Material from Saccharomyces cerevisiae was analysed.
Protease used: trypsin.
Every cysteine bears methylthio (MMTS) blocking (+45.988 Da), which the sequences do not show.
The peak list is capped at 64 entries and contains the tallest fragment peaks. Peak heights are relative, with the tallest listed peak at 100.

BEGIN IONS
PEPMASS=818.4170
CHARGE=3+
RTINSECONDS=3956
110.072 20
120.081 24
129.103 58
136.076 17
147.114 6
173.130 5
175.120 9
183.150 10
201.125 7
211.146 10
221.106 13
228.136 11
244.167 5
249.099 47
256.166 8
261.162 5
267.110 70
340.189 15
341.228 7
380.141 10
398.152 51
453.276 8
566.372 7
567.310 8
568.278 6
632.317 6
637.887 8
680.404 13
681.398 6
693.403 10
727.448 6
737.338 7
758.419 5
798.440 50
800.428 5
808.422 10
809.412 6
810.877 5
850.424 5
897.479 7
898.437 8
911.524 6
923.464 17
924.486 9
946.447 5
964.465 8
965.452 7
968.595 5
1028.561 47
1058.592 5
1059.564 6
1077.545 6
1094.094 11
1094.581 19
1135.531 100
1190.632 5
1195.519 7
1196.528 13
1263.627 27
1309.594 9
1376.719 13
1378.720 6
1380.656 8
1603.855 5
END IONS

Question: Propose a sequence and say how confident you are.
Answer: EHMPIEINLLKPDDDELYLR, 0.99

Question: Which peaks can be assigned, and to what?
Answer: y9 = 1135.531, b2 = 267.110, b3 = 398.152, b2-H2O = 249.099, y17 2+ = 1028.561, y10 = 1263.627, Imm-H = 110.072, Imm-Y = 136.076, y7 = 923.464, internal PIE = 340.189, internal PIEINL = 680.404, y11 = 1376.719, y18 2+ = 1094.094, internal IN = 228.136, internal PI-CO = 183.150, b3-H2O = 380.141, internal PI = 211.146, y5 = 693.403, y6 = 808.422, y1 = 175.120, b8 = 964.465, internal PIEI = 453.276, b6 = 737.338, b9 = 1077.545, y9 2+ = 568.278, y10 2+ = 632.317, b7 = 850.424, y13 = 1603.855, b8-H2O = 946.447, b10 = 1190.632

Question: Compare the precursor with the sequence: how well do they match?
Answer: m/z calculated: 818.4175. Resulting error: -0.7 ppm.

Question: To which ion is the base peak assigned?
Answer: m/z: 1135.531 | Ion: y9 | Description: the last 9 residues (PDDDELYLR), charge 1+

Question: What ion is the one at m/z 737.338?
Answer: m/z 737.338 is due to b6, that is, the first 6 residues (EHMPIE), charge 1+.

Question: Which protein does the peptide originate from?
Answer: [Pyruvate dehydrogenase (acetyl-transferring)] kinase 1, mitochondrial (PKP1, P40530), residues 282 to 301.